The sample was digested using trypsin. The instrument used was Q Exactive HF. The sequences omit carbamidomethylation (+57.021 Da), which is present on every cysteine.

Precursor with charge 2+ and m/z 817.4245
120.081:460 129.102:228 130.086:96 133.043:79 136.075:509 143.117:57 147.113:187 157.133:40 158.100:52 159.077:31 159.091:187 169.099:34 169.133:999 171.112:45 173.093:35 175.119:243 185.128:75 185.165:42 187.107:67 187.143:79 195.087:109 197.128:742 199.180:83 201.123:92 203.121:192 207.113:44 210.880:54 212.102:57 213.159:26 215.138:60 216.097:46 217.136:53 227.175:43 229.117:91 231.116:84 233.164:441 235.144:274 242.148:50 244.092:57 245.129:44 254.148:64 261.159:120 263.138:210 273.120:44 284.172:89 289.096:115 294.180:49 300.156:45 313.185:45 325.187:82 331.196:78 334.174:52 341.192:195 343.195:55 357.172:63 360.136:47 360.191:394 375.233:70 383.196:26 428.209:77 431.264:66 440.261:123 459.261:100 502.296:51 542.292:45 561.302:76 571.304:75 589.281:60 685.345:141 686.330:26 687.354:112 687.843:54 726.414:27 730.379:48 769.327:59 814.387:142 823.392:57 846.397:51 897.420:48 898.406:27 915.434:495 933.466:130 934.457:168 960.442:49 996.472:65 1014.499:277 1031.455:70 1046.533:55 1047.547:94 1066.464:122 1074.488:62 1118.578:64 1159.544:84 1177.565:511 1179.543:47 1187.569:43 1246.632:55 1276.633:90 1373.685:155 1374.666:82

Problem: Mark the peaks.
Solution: y1 +K (147.113); y2 +H (284.172); y3 +G (341.192); y4 +V (440.261); y5 +M (571.304); y6 +N (685.345); y7 +E (814.387); y8 +T (915.434); y9 +V (1014.499); y10 +Y (1177.565); y10++ (589.281); y11 +V (1276.633); y12 +P (1373.685); b2 +FI (261.159); y1-H2O (129.102); y1-NH3 (130.086); y8-H2O (897.420); y8-NH3 (898.406); y10-H2O (1159.544); a2 (233.164); internal-PVY (360.191); internal-PVYV (459.261); immonium F (120.081); immonium Y (136.075)

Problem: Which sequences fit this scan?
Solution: FIPVYVTENMVGHK (confidence 99%)

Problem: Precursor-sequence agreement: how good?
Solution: The calculated m/z equals 817.4240; accordingly, the error equals +0.6 ppm.

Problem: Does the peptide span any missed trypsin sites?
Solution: Zero.

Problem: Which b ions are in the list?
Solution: b2.

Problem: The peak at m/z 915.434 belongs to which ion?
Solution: The ion y8 accounts for m/z 915.434: the last 8 residues (TENMVGHK), charge 1+.